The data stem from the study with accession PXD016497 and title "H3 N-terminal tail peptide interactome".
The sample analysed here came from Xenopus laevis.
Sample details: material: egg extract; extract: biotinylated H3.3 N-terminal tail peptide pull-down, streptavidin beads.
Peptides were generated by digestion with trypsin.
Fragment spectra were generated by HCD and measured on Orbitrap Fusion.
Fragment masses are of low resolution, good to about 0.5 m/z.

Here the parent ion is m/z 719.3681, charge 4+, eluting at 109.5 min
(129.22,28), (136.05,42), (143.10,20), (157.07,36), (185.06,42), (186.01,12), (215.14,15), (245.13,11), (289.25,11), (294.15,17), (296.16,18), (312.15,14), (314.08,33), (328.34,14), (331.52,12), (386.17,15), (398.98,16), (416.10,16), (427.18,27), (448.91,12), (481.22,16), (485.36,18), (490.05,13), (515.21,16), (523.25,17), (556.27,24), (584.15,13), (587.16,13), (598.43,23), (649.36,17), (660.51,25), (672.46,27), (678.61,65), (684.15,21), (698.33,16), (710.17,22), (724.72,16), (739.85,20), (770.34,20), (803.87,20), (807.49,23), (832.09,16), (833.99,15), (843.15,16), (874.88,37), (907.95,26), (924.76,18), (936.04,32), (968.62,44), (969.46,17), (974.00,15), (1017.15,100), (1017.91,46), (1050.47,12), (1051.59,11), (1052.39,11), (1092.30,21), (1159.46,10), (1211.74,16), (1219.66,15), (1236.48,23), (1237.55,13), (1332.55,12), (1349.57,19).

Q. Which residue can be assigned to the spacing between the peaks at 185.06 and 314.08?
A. Gap 129.02: glutamate (E), residue mass 129.04.

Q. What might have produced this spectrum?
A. {"ALELSGTAVPSELEQLWNEFKEQQK": "high"}

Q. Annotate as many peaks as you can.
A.
y16++	1017.15
y16+++	678.61
y15++	968.62
b2	185.06
a2	157.07
b3	314.08
b7 or y16-H2O+++	672.46
b4	427.18
y5	660.51
y6	807.49
y9	1236.48
y12++	803.87
y10	1349.57
b3-H2O	296.16
y14++	924.76
y4-NH3	515.21
y3-NH3	386.17
y9 iso1	1237.55
y8	1050.47
y10-NH3	1332.55

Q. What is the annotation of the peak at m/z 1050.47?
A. For m/z 1050.47, the assignment is y8: the last 8 residues (NEFKEQQK), charge 1+.